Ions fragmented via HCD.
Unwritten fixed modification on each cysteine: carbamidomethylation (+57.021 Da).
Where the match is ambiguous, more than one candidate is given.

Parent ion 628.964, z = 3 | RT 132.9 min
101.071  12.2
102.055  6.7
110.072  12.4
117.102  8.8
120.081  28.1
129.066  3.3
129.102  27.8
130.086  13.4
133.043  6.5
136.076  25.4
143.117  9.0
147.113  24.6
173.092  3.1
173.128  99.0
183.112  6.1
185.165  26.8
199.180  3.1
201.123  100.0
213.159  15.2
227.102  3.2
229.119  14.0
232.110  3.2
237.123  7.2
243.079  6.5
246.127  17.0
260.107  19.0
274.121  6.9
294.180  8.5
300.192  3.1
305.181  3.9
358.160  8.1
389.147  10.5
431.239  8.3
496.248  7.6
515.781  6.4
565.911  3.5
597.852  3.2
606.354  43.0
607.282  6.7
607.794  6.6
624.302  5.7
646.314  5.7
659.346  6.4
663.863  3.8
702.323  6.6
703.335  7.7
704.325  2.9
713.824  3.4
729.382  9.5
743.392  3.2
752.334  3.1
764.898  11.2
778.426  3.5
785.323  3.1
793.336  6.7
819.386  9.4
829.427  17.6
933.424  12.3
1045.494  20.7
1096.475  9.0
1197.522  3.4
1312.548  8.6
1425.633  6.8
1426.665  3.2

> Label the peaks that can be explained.
147.113 [y1 +K] | 294.180 [y2 +F] | 431.239 [y3 +H] | 659.346 [y5 +DL] | 819.386 [y6 +C] | 933.424 [y7 +N] | 1096.475 [y8 +Y] | 1197.522 [y9 +T] | 1312.548 [y10 +D] | 1425.633 [y11 +L] | 793.336 [y12²⁺ +C] | 201.123 [b2 +TV] | 300.192 [b3 +V] | 129.102 [y1-H2O] | 130.086 [y1-NH3] | 704.325 [y11-H2O²⁺] | 183.112 [b2-H2O] | 173.128 [a2] | 229.119 [internal-LD] | 232.110 [internal-VC-CO] | 246.127 [internal-CL-CO] | 260.107 [internal-VC] | 274.121 [internal-CL] | 389.147 [internal-CLD] | 110.072 [immonium H] | 120.081 [immonium F] | 133.043 [immonium C(cam)] | 136.076 [immonium Y]

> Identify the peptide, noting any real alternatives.
TVVCLDTYNCDLHFK (confidence 90%)